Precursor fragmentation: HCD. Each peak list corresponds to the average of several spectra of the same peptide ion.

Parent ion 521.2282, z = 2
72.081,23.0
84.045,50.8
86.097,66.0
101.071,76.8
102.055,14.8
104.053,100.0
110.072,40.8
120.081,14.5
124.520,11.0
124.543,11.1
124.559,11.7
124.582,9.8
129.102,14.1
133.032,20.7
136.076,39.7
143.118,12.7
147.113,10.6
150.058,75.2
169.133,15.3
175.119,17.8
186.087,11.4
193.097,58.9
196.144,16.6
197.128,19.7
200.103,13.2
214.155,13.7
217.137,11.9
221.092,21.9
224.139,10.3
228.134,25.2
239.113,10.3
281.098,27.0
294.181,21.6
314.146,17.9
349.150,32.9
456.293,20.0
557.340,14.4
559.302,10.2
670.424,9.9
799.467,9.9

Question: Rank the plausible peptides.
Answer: GYQVNAQMM
Confidence: 99%

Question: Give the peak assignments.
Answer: 72.081 V immonium, 84.045 Q-NH3 immonium, 101.071 Q immonium, 104.053 M immonium, 136.076 Y immonium, 150.058 y1, 193.097 a2, 221.092 b2, 281.098 y2, 314.146 int. NAQ, 349.150 b3

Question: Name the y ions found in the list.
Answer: y1 and y2.

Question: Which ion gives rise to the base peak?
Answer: Ion M immonium is the peak at m/z 104.053: the immonium ion of methionine.